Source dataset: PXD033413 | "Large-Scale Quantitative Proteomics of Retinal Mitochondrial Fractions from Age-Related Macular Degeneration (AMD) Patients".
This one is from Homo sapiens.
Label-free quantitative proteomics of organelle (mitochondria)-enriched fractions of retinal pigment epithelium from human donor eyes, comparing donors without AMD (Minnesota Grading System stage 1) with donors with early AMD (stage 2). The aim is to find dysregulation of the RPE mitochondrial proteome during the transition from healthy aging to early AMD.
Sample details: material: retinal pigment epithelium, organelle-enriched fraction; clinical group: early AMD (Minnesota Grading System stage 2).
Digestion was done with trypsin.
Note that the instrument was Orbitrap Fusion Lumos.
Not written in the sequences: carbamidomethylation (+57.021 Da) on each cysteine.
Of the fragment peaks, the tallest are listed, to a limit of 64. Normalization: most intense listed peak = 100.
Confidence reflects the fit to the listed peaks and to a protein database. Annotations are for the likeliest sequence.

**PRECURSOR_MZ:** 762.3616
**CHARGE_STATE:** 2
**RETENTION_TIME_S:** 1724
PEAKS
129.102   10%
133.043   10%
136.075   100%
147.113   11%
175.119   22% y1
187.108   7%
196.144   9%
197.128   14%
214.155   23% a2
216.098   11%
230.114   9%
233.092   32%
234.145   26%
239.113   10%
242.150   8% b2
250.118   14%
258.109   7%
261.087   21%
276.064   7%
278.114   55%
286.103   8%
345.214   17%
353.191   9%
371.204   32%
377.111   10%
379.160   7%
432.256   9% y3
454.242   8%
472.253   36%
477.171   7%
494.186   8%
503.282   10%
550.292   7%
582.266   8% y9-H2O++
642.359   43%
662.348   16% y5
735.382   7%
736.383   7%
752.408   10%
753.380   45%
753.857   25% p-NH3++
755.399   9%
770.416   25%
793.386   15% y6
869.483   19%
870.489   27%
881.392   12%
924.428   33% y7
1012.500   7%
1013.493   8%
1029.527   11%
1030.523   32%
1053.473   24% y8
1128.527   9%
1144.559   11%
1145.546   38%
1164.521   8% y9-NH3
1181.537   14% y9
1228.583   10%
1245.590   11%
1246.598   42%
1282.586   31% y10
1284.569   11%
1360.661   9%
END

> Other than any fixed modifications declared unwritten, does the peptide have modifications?
No, none.

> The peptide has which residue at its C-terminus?
Arginine, written R.

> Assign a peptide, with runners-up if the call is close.
QLTQEMMTEKER
Certainty: almost certain, 99%
Probable co-eluting peptide: YNTDCVQGLTHSK, charge 2, m/z 761.85; its peaks: y1 147.113, y2 234.145, b2 278.114, y3 371.204, b3 379.160, y4 472.253, b4 494.186, y6 642.359, y7 770.416, y8 869.483, y11 1245.590